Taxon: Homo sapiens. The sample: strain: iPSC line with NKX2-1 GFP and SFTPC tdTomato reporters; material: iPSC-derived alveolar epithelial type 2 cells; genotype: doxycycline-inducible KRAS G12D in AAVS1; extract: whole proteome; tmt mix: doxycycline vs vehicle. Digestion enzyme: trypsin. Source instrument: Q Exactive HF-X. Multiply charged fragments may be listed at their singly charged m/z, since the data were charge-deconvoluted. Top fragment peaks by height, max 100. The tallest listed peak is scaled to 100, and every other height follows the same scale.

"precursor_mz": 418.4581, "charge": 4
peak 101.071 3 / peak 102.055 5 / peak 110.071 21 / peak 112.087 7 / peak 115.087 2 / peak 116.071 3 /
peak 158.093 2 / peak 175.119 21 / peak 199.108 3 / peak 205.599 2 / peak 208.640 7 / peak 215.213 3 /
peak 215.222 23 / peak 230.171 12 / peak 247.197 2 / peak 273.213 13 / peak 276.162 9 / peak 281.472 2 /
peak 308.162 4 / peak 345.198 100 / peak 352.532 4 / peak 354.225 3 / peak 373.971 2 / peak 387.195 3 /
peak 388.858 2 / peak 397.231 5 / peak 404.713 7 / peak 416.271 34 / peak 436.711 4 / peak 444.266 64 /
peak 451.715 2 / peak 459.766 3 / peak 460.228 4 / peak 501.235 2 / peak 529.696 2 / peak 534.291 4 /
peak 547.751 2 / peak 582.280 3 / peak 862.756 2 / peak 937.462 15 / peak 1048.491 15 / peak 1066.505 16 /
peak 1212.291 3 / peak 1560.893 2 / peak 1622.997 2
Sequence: [TMT6plex]-DVPEEQEHM[Oxidation]RR, very strong
Modifications: a TMT 6/10/11-plex tag on the N-terminus and oxidation on M9
Chemical formula: C65[13C]4H112N21[15N]O24S
Monoisotopic mass: 1669.8045 Da
Share of listed intensity explained: 73%
Bond coverage: 6 of 10
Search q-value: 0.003
Protein's organism: Homo sapiens
Order not shown by the fragments: P3-E4, Q6-E7, H8-R10
Peak assignments: y(1) at 175.119; y(4)^2+ at 308.162; y(6)^2+ at 436.711; y(7)^2+ at 501.235; b(1) at 345.198; b(2) at 444.266; y(1)-NH3 at 158.093; y(4)-CH4SO^2+ at 276.162; y(6)-CH4SO^2+ at 404.713; y(7)-CH4SO at 937.462; y(8)-CH4SO at 1066.505; a(2) at 416.271; imm. Q at 101.071; imm. E at 102.055; imm. H at 110.071; imm. R-NH3 at 112.087; intact tag at 230.171